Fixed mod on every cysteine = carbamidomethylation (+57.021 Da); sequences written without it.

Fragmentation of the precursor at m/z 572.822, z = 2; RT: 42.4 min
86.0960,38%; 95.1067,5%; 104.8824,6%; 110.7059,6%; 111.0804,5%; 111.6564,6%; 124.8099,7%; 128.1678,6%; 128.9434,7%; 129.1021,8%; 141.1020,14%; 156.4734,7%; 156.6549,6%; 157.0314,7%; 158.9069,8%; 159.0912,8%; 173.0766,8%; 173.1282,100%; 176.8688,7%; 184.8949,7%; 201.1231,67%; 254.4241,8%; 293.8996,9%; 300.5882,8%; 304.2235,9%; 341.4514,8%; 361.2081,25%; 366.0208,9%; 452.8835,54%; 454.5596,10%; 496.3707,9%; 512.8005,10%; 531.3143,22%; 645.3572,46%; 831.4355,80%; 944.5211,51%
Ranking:
#1 SLIWNGIVDK: confident
PTMs: none; Calculated mass: 1143.6288 Da; Matched intensity: 64%; Backbone bonds with an ion: 5 of 9; Order not shown by the fragments: S1-L2, G6-I7, V8-K10
Fragment matches:
m/z 173.1282: a2+
m/z 831.4355: y7+
m/z 201.1231: b2+
m/z 944.5211: y8+
m/z 645.3572: y6+
m/z 86.0960: imm(L/I)
m/z 361.2081: y3+
m/z 531.3143: y5+
m/z 129.1021: y1-H2O+
m/z 159.0912: imm(W)

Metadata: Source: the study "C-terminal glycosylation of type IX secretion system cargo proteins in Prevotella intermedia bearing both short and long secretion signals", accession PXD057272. Biological source: Prevotella intermedia ATCC 25611 = DSM 20706. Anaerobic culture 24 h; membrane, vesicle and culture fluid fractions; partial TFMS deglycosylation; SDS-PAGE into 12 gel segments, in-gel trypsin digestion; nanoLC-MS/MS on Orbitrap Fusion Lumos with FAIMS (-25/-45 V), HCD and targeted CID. Conditions of this sample: strain: ATCC 25611; medium: brain-heart infusion and tryptic soy broth with hemin, vitamin K and cysteine; time: 24 h growth. Enzyme: trypsin. The instrument in this experiment was Orbitrap Fusion Lumos.